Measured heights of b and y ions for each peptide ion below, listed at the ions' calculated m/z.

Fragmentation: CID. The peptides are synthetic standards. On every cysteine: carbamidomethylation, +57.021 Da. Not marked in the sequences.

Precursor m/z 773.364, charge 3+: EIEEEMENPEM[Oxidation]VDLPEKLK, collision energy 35
243.1339	3	b2
259.1708	13	y4++
260.1969	2	y2
307.6972	2	y5++
364.2393	3	y6++
372.1765	2	b3
388.2918	9	y3
421.7527	3	y7++
471.2870	3	y8++
501.2191	4	b4
517.3344	2	y4
544.8046	3	y9++
614.3872	8	y5
630.2617	5	b5
657.8523	36	y11++
714.8738	58	y12++
727.4713	7	y6
761.3022	10	b6
779.3951	7	y13++
842.4982	3	y7
844.9153	100	y14++
890.3448	2	b7
909.4366	81	y15++
941.5666	3	y8
973.9579	52	y16++
1029.9478	6	b17++
1038.4792	52	y17++
1088.6021	1	y9

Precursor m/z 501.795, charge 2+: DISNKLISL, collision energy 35
219.1339	59	y2
229.1183	24	b2
316.1503	5	b3
332.2180	7	y3
344.2236	1	y6++
387.7396	8	y7++
392.7318	3	b7++
430.1932	3	b4
436.2478	63	b8++
444.2816	8	y8++
445.3021	20	y4
558.2882	5	b5
573.3970	3	y5
671.3723	12	b6
687.4399	8	y6
774.4720	80	y7
784.4564	100	b7
871.4883	32	b8

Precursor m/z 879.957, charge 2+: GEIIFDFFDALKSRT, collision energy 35
276.1666	3	y2
300.1554	9	b3
363.1987	8	y3
413.2395	8	b4
469.2587	2	y8++
491.2936	10	y4
560.3079	6	b5
600.3064	2	y10++
604.3777	12	y5
673.8406	24	y11++
675.3348	100	b6
698.8610	3	b12++
730.3826	27	y12++
742.3770	11	b13++
786.9247	25	y13++
790.4418	57	y7
820.4276	50	b14++
822.4033	16	b7
851.4460	34	y14++
937.5101	27	y8
969.4716	13	b8
1084.5786	56	y9
1155.5356	6	b10
1199.6055	29	y10
1268.6198	5	b11
1346.6740	37	y11
1396.7147	2	b12
1459.7579	4	y12
1483.7467	1	b13

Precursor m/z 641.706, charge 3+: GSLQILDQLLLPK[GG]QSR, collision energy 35
258.1448	3	b3
262.1510	3	y2
365.2037	89	y5++
386.2034	8	b4
390.2096	6	y3
421.7458	77	y6++
478.2878	6	y7++
499.2875	20	b5
534.8298	10	y8++
598.8591	19	y9++
612.3715	15	b6
632.3475	43	y4
656.3726	19	y10++
712.9146	63	y11++
727.3985	7	b7
729.4002	67	y5
767.4536	3	b13++
769.4567	100	y12++
831.4828	11	b14++
833.4860	35	y13++
842.4843	22	y6
855.4570	63	b8
874.9989	4	b15++
890.0280	7	y14++
933.5440	2	y15++
955.5684	6	y7
968.5411	10	b9
1068.6523	1	y8
1081.6252	20	b10
1194.7092	9	b11

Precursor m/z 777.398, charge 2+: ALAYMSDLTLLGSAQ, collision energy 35
256.1656	4	b3
305.1456	4	y3
362.1670	45	y4
419.2289	4	b4
475.2511	46	y5
550.2694	9	b5
588.3351	26	y6
637.3014	9	b6
689.3828	39	y7
752.3284	20	b7
802.4669	7	y8
865.4124	30	b8
917.4938	9	y9
966.4601	20	b9
1004.5259	22	y10
1079.5442	53	b10
1135.5664	10	y11
1192.6282	100	b11
1249.6497	10	b12
1298.6296	12	y12
1336.6818	10	b13
1369.6667	1	y13
1407.7189	18	b14

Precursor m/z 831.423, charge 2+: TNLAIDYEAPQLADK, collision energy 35
262.1397	6	y2
329.1819	12	b3
333.1768	9	y3
400.2191	20	b4
446.2609	7	y4
513.3031	25	b5
574.3195	2	y5
628.3301	15	b6
631.8168	2	y11++
667.3353	1	y12++
671.3723	95	y6
723.8774	8	y13++
742.4094	70	y7
791.3934	18	b7
871.4520	44	y8
920.4360	24	b8
991.4731	40	b9
1034.5153	39	y9
1088.5259	1	b10
1149.5422	100	y10
1216.5845	5	b11
1262.6263	44	y11
1329.6685	11	b12
1333.6635	19	y12
1400.7056	13	b13
1446.7474	5	y13
1515.7325	5	b14

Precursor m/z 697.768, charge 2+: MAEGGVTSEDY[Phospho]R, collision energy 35
203.0849	2	b2
332.1275	9	b3
389.1489	3	b4
418.1486	33	y2
425.6526	2	y6++
446.1704	4	b5
503.6975	1	y8++
532.2083	3	y9++
533.1755	10	y3
545.2388	23	b6
596.7296	29	y10++
632.2481	14	y11++
646.2865	12	b7
662.2181	18	y4
733.3185	2	b8
749.2502	46	y5
850.2979	100	y6
862.3611	3	b9
949.3663	14	y7
977.3881	27	b10
1006.3878	14	y8
1063.4092	37	y9
1192.4518	6	y10
1220.4177	2	b11
1263.4889	2	y11